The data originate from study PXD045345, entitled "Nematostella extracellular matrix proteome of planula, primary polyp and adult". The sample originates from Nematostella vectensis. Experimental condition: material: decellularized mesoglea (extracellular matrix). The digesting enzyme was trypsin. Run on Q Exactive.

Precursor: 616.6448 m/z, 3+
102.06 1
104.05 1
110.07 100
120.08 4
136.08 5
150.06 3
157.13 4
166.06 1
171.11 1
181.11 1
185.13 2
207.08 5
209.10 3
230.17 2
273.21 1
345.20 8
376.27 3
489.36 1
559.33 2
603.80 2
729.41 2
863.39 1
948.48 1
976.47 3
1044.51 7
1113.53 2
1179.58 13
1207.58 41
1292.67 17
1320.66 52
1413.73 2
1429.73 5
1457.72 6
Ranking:
1. [+229.1629]-DIRDEEGYLHALGM: confident
Formula: C77[13C]4H127N20[15N]O26S | Mass error: +2.1 ppm | Explained intensity: 93% | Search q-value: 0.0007
Peak labels:
imm. E: 102.06
imm. M: 104.05
imm. H: 110.07
imm. Y: 136.08
y(1)+: 150.06
int AL-CO: 157.13
int LG: 171.11
int HA-CO: 181.11
int AL: 185.13
y(2)+: 207.08
int HA: 209.10
whole tag: 230.17
b(1)+: 345.20
b(4)+: 729.41
b(7)+: 1044.51
a(8)+: 1179.58
b(8)+: 1207.58
a(9)+: 1292.67
b(9)+: 1320.66
a(10)+: 1429.73
b(10)+: 1457.72